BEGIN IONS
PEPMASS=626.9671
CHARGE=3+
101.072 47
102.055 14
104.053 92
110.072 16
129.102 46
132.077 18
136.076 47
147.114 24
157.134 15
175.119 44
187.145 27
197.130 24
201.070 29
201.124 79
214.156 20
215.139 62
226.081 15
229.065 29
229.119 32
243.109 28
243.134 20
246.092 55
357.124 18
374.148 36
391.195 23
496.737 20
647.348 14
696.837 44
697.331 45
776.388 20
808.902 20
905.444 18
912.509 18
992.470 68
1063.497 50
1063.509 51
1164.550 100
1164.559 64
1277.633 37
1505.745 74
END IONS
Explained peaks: 1164.550 [y10]; 104.053 [immonium M]; 201.124 [int(ID-CO)]; 1505.745 [y13]; 992.470 [y8]; 215.139 [int(IT)]; 246.092 [b2]; 1063.497 [y9]; 101.072 [immonium Q]; 697.331 [b6-H2O]; 696.837 [y12(2+)]; 175.119 [y1]; 1277.633 [y11]; 374.148 [b3]; 229.119 [int(ID)]; 229.065 [b2-NH3]; 243.109 [int(NQ)]; 187.145 [int(IT-CO)]; 197.130 [int(IT-H2O)]; 391.195 [y3]; 496.737 [y8(2+)]; 776.388 [y6]; 808.902 [y14-NH3(2+)]; 905.444 [y7]; 357.124 [b3-NH3]; 102.055 [immonium E]; 647.348 [y5]
Possible sequences:
#1 MNQIDITASEEQKSER (confidence 99%)
PTMs: none
Formula: C75H127N23O31S
Explained intensity: 74%
Order taken from the database: M1-N2, Q12-K13, S14-E15

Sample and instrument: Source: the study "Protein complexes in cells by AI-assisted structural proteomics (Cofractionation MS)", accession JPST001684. Species: Bacillus subtilis subsp. subtilis str. 168. The sample: strain: 168. Digestion: trypsin. Instrument used: Q Exactive.